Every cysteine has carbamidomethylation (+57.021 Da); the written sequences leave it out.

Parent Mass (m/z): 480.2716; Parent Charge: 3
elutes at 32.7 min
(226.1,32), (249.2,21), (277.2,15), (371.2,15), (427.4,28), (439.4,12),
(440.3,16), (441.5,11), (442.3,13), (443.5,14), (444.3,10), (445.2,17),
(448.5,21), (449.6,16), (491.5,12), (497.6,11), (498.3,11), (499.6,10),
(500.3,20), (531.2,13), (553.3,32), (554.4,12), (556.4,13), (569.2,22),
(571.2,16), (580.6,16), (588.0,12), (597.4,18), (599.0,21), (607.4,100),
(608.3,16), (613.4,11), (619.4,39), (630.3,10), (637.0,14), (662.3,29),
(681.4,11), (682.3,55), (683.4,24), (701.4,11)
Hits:
#1 HK(+8)DLQQQLVDAK(+8)	moderate, 70%
#2 something else	very low, 30%
Peak annotations:
y2: 226.1
y4: 440.3
b8(2+): 500.3
y5: 553.3
y5 isotope: 554.4
b10(2+): 607.4
b5: 630.3
y6: 681.4

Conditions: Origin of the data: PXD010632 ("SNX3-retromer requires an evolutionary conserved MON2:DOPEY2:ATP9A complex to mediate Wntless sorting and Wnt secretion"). The biological material was derived from Homo sapiens. The sample: strain: RPE-1; material: cell lysate; extract: GFP nanotrap immunoprecipitation; silac channels: GFP (light), GFP-SNX3 (medium), GFP-SNX12 (heavy). Digested with trypsin. The instrument was LTQ Orbitrap Velos, and the fragmentation method was CID. Fragments were measured at unit resolution, so match them within 0.5 m/z.